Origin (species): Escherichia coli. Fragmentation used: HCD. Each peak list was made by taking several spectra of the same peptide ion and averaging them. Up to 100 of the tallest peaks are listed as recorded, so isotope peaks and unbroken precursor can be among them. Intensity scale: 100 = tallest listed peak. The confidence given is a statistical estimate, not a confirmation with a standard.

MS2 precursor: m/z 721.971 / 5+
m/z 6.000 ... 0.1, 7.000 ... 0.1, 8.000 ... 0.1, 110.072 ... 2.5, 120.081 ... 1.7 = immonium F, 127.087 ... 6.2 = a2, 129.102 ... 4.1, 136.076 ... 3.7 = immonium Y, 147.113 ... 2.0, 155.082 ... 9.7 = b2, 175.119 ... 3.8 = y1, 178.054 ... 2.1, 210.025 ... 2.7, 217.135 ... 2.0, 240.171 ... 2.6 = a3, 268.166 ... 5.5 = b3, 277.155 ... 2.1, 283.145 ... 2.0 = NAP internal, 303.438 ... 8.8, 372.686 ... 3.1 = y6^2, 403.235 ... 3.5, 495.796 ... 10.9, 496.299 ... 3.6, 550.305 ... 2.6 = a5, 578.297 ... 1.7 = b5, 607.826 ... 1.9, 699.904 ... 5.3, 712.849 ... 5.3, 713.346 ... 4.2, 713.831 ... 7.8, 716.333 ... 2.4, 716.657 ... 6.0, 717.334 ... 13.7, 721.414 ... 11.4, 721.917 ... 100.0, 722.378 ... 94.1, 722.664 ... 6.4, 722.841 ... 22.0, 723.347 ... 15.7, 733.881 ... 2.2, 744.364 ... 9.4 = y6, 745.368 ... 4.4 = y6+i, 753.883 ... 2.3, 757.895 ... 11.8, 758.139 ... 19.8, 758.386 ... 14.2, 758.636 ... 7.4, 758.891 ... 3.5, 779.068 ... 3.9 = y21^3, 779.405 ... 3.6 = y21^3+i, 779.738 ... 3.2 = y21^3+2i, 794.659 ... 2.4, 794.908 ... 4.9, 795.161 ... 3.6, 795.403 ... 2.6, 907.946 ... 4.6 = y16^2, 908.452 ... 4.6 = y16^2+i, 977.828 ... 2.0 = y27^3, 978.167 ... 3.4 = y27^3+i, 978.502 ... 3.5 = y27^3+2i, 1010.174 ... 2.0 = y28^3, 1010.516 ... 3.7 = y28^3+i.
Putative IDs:
1) GPLYFPPADKNAPPPTKPVETQTQSTVPDKNDR: 0.55
2) GPLYFPPADKNAPPPTKPVETQTQSTVPN[+0.9840]KNDR: 0.15
3) GPLYFPPADKNAPPPTKPVETQTQSTVPNKN[+0.9840]DR: 0.15